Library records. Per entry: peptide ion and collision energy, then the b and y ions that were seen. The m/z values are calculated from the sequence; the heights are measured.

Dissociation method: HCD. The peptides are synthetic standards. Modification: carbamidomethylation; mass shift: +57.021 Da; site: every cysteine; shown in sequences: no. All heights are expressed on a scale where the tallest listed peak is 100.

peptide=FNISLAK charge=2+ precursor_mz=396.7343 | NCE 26
[
147.113	27 y(1)
209.637	1 y(4)²⁺
218.150	44 y(2)
262.119	78 b(2)
266.179	2 y(5)²⁺
323.200	1 y(6)²⁺
331.234	26 y(3)
375.203	3 b(3)
418.266	84 y(4)
462.235	1 b(4)
531.350	100 y(5)
575.319	1 b(5)
645.393	84 y(6)
]

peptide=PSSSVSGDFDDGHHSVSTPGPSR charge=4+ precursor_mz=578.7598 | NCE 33
[
175.119	14 y(1)
180.106	3 y(3)²⁺
185.092	19 b(2)
257.143	65 y(5)²⁺
272.124	7 b(3)
307.666	3 y(6)²⁺
359.156	15 b(4)
359.204	17 y(3)
416.225	39 y(4)
458.225	13 b(5)
504.871	5 b(15)³⁺
512.762	4 y(10)²⁺
513.278	100 y(5)
545.257	3 b(6)
566.905	3 b(17)³⁺
609.802	7 y(12)²⁺
614.326	7 y(6)
667.316	21 y(13)²⁺
701.358	19 y(7)
717.305	16 b(8)
724.829	19 y(14)²⁺
756.803	10 b(15)²⁺
798.363	8 y(15)²⁺
884.388	9 y(17)²⁺
887.458	8 y(9)
927.904	7 y(18)²⁺
1024.517	9 y(10)
]

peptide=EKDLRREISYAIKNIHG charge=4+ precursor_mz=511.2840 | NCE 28
[
213.098	19 y(2)
284.664	12 y(5)²⁺
326.182	8 y(3)
341.206	11 y(6)²⁺
373.172	11 b(3)
415.559	5 y(11)³⁺
440.225	28 y(4)
492.272	9 b(12)³⁺
557.321	23 y(14)³⁺
558.314	6 y(10)²⁺
568.320	32 y(5)
572.985	7 b(14)³⁺
595.664	9 y(15)³⁺
610.679	16 b(15)³⁺
645.844	28 b(10)²⁺
681.362	100 b(11)²⁺
737.904	51 b(12)²⁺
801.952	11 b(13)²⁺
]

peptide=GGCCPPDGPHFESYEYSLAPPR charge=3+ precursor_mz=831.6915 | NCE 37
[
115.050	32 b(2)
175.119	32 y(1)
272.172	12 y(2)
275.081	100 b(3)
369.224	94 y(3)
435.112	3 b(4)
440.262	42 y(4)
532.164	2 b(5)
553.346	22 y(5)
640.378	38 y(6)
798.378	8 y(13)²⁺
803.441	41 y(7)
846.904	4 y(14)²⁺
875.415	12 y(15)²⁺
932.484	17 y(8)
932.929	3 y(16)²⁺
981.455	29 y(17)²⁺
1029.981	56 y(18)²⁺
1095.547	13 y(9)
1182.579	35 y(10)
1311.622	38 y(11)
1458.690	35 y(12)
1595.749	8 y(13)
1692.802	6 y(14)
1749.823	5 y(15)
1864.850	2 y(16)
]

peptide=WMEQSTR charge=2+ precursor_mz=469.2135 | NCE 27
[
175.119	4 y(1)
276.167	4 y(2)
310.654	1 y(5)²⁺
318.127	9 b(2)
363.199	12 y(3)
376.174	1 y(6)²⁺
447.170	3 b(3)
491.257	24 y(4)
575.228	1 b(4)
620.300	100 y(5)
751.340	62 y(6)
]

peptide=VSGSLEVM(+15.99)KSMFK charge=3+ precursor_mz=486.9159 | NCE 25
[
147.113	5 y(1)
187.108	14 b(2)
294.181	3 y(2)
331.161	1 b(4)
425.222	1 y(3)
443.730	1 y(7)²⁺
508.251	2 y(8)²⁺
512.254	2 y(4)
564.793	6 y(9)²⁺
573.288	1 b(6)
608.309	7 y(10)²⁺
636.820	57 y(11)²⁺
640.349	2 y(5)
680.336	100 y(12)²⁺
787.384	3 y(6)
886.453	3 y(7)
1015.495	3 y(8)
1128.579	1 y(9)
]

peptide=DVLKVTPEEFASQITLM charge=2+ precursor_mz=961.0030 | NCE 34
[
150.058	14 y(1)
215.103	31 b(2)
263.142	38 y(2)
328.187	22 b(3)
364.190	9 y(3)
441.750	4 b(8)²⁺
456.282	17 b(4)
477.274	5 y(4)
506.271	31 b(9)²⁺
555.350	48 b(5)
579.806	45 b(10)²⁺
605.333	2 y(5)
615.324	33 b(11)²⁺
656.398	100 b(6)
658.840	15 b(12)²⁺
722.870	6 b(13)²⁺
753.451	2 b(7)
779.412	12 b(14)²⁺
829.935	8 b(15)²⁺
882.493	12 b(8)
1011.536	69 b(9)
1158.604	16 b(10)
1229.641	20 b(11)
1316.673	9 b(12)
1444.732	6 b(13)
]

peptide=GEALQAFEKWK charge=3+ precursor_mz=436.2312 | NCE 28
[
147.113	36 y(1)
187.071	93 b(2)
258.108	15 b(3)
333.192	20 y(2)
369.203	5 y(5)²⁺
404.721	18 y(6)²⁺
468.751	38 y(7)²⁺
525.293	42 y(8)²⁺
560.811	100 y(9)²⁺
580.790	3 b(10)²⁺
590.330	26 y(4)
737.398	36 y(5)
808.435	66 y(6)
936.494	24 y(7)
974.494	4 b(9)
]

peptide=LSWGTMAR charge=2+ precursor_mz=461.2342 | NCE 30
[
175.119	8 y(1)
201.123	19 b(2)
246.156	3 y(2)
361.176	6 y(6)²⁺
377.197	7 y(3)
404.692	1 y(7)²⁺
478.244	17 y(4)
535.266	100 y(5)
721.345	89 y(6)
808.377	68 y(7)
]

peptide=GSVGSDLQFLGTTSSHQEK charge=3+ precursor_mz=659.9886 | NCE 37
[
145.061	26 b(2)
147.113	50 y(1)
244.129	10 b(3)
276.155	5 y(2)
301.151	8 b(4)
358.172	9 y(6)²⁺
404.214	41 y(3)
408.696	4 y(7)²⁺
459.220	5 y(8)²⁺
487.731	5 y(9)²⁺
541.273	35 y(4)
544.273	4 y(10)²⁺
617.807	6 y(11)²⁺
628.305	21 y(5)
715.337	28 y(6)
738.378	8 y(13)²⁺
816.385	38 y(7)
917.432	18 y(8)
974.454	100 y(9)
1087.538	44 y(10)
1234.606	33 y(11)
1362.665	8 y(12)
]